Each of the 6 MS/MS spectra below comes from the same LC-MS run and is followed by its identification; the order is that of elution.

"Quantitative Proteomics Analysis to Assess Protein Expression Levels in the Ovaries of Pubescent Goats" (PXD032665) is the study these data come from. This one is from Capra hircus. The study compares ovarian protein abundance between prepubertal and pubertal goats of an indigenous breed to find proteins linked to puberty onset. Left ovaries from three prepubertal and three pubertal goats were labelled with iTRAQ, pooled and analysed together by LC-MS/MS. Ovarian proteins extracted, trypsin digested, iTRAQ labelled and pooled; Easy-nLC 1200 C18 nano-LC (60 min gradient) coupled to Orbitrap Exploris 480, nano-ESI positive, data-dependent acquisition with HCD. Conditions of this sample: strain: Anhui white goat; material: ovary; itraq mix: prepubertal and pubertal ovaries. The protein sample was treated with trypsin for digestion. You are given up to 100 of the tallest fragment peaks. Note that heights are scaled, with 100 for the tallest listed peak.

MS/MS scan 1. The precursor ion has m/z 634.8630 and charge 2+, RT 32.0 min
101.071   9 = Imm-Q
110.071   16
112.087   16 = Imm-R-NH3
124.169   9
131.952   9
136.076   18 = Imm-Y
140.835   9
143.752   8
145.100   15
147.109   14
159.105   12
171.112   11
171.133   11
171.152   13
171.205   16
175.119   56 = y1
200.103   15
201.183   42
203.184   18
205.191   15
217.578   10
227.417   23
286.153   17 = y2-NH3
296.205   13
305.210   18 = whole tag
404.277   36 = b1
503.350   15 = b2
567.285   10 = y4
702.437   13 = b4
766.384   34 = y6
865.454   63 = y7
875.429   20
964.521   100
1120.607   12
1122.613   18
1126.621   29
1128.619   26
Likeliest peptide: (+304.21)-VVAQYTQR [high]

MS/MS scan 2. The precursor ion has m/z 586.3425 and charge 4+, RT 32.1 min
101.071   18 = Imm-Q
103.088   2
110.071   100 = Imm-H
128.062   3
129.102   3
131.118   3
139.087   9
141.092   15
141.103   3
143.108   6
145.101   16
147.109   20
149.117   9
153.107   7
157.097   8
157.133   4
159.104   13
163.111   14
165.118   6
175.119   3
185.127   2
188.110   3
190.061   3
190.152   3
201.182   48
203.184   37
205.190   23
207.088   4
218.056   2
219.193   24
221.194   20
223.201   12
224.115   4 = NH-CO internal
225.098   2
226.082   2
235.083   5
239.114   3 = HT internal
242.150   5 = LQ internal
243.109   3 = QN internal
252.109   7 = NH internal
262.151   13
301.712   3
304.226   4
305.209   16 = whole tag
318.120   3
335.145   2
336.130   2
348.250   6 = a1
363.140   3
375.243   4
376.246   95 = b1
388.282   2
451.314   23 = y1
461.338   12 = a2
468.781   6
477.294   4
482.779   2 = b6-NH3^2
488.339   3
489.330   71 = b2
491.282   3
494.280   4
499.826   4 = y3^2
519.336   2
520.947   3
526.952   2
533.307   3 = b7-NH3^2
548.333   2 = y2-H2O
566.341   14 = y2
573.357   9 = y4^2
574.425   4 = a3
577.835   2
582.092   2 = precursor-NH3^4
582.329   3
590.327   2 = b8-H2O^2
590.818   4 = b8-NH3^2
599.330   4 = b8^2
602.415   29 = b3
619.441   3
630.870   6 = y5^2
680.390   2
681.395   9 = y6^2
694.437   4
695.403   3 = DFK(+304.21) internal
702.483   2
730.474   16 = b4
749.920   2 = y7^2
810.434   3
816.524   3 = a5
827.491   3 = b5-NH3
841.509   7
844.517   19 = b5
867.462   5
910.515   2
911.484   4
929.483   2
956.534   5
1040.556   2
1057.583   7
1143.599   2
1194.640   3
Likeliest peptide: (+304.21)-AILQNHTDFK(+304.21)DK(+304.21) [very high]

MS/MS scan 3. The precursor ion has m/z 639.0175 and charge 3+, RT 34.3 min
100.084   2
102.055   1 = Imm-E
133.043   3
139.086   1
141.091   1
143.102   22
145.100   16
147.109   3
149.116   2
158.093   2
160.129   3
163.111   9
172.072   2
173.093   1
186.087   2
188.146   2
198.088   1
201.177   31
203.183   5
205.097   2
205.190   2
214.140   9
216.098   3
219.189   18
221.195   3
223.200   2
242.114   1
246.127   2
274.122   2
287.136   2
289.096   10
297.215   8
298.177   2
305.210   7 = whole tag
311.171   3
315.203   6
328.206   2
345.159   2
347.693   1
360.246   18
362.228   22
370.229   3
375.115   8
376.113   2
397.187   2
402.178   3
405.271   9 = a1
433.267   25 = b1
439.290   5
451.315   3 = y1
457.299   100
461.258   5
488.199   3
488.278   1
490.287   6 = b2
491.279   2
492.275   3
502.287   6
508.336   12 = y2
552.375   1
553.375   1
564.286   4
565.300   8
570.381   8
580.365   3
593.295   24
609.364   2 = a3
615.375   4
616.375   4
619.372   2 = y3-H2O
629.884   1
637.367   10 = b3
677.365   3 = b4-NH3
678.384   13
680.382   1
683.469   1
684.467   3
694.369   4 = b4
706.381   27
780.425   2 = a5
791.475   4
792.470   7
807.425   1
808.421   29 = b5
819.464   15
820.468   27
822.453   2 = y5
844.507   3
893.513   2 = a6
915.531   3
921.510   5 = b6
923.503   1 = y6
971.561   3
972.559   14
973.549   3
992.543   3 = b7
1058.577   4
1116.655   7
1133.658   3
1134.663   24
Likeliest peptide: (+304.21)-QGFGNIATNAEGK(+304.21) [very high]

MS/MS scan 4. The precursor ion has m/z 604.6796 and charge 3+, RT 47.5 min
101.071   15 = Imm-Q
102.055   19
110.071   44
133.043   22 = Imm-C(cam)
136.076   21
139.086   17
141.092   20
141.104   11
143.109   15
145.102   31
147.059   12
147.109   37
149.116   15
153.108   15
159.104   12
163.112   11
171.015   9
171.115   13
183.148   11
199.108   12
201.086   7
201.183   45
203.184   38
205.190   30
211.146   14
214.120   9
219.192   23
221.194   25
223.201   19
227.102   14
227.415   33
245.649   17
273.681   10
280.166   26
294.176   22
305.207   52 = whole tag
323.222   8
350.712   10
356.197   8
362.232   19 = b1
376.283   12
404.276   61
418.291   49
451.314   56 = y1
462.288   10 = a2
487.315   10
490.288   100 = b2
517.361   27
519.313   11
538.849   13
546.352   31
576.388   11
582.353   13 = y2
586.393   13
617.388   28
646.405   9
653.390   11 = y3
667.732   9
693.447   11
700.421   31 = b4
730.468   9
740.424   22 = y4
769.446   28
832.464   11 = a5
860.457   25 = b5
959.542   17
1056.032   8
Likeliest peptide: (+304.21)-GQPLC(+57.02)VLSAMK(+304.21) [very high]

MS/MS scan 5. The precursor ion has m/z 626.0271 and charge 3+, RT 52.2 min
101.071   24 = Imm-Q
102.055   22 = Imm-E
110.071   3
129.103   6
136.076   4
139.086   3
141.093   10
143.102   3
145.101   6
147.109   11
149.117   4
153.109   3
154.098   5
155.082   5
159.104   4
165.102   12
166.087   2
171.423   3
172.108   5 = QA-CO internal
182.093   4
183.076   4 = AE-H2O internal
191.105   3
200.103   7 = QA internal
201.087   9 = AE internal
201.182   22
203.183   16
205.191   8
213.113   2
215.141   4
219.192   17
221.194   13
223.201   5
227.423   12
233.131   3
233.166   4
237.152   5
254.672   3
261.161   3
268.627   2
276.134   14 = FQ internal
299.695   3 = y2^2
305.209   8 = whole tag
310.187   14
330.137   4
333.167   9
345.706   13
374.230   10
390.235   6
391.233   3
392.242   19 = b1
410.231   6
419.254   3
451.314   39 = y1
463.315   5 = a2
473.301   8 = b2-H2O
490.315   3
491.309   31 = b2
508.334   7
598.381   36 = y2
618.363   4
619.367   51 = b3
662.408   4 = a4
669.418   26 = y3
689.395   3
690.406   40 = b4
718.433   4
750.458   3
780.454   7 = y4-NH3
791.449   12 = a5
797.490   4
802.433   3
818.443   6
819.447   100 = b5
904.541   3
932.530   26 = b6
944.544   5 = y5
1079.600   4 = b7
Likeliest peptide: (+304.21)-SVQAEIFQAFK(+304.21) [very high]

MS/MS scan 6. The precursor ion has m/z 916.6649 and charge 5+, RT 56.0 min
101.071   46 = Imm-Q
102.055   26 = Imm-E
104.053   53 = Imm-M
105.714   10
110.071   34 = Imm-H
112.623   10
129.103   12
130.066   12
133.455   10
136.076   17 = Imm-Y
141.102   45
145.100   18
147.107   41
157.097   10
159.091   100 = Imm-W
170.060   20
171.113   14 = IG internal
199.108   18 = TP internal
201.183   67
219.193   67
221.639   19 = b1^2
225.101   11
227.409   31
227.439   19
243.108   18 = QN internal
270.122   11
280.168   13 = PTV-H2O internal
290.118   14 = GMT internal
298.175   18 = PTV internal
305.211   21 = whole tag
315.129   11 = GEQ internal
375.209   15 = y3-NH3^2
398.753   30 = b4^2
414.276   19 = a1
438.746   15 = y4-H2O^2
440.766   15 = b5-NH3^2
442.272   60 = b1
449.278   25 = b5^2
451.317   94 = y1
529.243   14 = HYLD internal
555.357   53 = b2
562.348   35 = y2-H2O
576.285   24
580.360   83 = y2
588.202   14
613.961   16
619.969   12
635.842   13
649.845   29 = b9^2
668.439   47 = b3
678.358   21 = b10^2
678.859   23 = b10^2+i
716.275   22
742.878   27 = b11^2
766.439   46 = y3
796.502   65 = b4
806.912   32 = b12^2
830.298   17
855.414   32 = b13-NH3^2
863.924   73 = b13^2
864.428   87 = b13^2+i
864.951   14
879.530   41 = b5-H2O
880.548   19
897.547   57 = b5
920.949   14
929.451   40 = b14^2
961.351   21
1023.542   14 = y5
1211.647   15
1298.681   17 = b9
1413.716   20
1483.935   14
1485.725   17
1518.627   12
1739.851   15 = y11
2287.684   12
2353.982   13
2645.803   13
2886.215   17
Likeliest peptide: (+304.21)-HLIQTPSGC(+57.02)GEQNMIGMTPTVIAVHYLDSTEQWEK(+304.21) [high]